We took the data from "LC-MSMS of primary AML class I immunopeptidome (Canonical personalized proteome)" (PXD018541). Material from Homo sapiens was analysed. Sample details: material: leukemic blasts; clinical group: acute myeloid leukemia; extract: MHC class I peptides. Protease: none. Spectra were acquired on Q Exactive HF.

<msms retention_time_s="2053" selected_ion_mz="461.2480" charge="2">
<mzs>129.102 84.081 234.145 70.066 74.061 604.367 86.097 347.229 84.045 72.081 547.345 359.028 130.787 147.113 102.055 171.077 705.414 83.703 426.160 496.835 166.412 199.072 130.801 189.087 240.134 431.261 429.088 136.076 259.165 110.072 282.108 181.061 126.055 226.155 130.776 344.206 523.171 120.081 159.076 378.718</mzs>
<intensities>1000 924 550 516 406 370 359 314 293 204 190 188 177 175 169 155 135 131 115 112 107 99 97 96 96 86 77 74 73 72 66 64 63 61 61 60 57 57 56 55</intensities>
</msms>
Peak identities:
- 147.113: y1+
- 234.145: y2+
- 347.229: y3+
- 547.345: y5+
- 604.367: y6+
- 705.414: y7+
- 129.102: y1-H2O+
- 344.206: y7-H2O++
- 199.072: b2-H2O+
- 102.055: a1+
- 189.087: a2+
- 74.061: T immonium
- 84.045: E-H2O immonium
- 84.081: K-NH3 immonium
- 86.097: L/I immonium
Best candidate: ESTGSILSK (very high, 99%)
Modifications: none
Elemental formula: C38H68N10O16
Calculated mass: 920.4815 Da
Intensity explained: 65%
Backbone bonds with an ion: 6 of 8
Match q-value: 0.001
Protein: Ciliogenesis and planar polarity effector 1 (CPLANE1, Q9H799)
Residues: 3163-3171
Precursor neutral mass: 920.481 Da